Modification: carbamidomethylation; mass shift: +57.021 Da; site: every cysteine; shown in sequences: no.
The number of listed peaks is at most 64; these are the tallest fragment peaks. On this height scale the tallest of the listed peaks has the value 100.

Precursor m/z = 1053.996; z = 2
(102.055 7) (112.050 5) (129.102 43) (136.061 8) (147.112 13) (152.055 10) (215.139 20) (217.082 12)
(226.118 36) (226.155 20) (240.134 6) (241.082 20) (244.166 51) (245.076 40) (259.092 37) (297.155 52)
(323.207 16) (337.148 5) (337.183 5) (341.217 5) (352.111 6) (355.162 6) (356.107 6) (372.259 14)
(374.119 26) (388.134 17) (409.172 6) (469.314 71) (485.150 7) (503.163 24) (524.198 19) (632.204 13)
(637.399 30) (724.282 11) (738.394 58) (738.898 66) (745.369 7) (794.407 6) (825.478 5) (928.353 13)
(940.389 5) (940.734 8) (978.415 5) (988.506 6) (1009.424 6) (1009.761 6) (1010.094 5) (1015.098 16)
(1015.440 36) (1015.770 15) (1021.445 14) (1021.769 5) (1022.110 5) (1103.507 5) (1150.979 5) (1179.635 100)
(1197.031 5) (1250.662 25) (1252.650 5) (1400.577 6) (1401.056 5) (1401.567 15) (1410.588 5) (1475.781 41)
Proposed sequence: DEEEEPQAPQESTPAPPKK - 98%
Formula: C89H139N23O36
Calculated mass: 2105.9753 Da
Source protein: ATP-dependent RNA helicase DDX39A (DDX39A, O00148)
Protein positions: 14-32
Observed mass: 2105.977 Da
Peak assignments:
147.11 → y1
372.26 → y3
469.31 → y4
637.40 → y6
825.48 → y8
1179.64 → y11
1250.66 → y12
1475.78 → y14
738.39 → y14++
245.08 → b2
374.12 → b3
503.16 → b4
632.20 → b5
928.35 → b8
129.10 → y1-H2O
794.41 → y15-NH3++
356.11 → b3-H2O
485.15 → b4-H2O
217.08 → a2
226.12 → int PQ
226.16 → int PK
241.08 → int EE-H2O
259.09 → int EE
297.16 → int PQA
323.21 → int PPK
337.15 → int EPQ-H2O
355.16 → int EPQ
388.13 → int EEE
102.06 → imm. E
738.90 → y14++ isotope

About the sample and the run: organism=Homo sapiens. The sample: run type: fraction series; strain: HCCLM3; material: cells; health: hepatocellular carcinoma; method: Q Exactive, data-dependent LC-MS/MS. How were the ions fragmented? By HCD.